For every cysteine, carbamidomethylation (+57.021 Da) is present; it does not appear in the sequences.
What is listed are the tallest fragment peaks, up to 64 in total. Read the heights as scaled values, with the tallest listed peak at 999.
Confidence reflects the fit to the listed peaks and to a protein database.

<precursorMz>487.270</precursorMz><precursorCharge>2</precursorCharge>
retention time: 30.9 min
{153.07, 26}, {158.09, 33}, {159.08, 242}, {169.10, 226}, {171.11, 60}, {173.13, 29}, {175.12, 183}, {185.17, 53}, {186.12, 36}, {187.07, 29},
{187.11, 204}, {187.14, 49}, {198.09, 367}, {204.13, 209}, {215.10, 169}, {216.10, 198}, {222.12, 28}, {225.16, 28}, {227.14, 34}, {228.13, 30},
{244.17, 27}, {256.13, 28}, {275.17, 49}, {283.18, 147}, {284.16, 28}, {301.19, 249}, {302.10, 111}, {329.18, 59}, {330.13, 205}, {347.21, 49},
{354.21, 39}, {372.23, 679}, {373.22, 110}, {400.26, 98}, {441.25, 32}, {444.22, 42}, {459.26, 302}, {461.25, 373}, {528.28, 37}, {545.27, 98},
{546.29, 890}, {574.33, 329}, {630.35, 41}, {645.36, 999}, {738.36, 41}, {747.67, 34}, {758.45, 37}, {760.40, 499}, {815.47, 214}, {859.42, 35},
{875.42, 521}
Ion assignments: 645.36 y7+ | 546.29 y6+ | 372.23 y4+ | 198.09 b3-H2O+ | 459.26 y5+ | 301.19 a4+ | 159.08 b2+ | 169.10 int PA | 815.47 y9+ | 204.13 y2+ | 187.11 y2-NH3+ | 216.10 b3+ | 171.11 int GL | 329.18 b4+ | 275.17 y3+ | 354.21 y4-H2O+ | 758.45 y8+ | 528.28 y6-H2O+ | 186.12 y2-H2O+ | 441.25 y5-H2O+ | 256.13 int SPA
Peptide: GTGLVSSPAGK (99%)
Elemental formula: C41H72N12O15
Calculated monoisotopic mass: 972.5240 Da
Explained intensity: 60%
Backbone bonds with an ion: 8 of 10
Precursor neutral mass: 972.525 Da

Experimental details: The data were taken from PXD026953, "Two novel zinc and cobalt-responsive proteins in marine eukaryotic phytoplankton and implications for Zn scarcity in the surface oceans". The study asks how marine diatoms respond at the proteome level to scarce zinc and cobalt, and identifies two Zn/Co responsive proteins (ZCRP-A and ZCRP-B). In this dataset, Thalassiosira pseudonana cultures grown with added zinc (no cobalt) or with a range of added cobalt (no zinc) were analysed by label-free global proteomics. Recorded for this sample: organism: Thalassiosira pseudonana; strain: CCMP1335; material: whole cells; treatment: cobalt added (no zinc); time: log phase; medium: EDTA-buffered trace metal seawater medium. The protease used was trypsin. The instrument used was Q Exactive.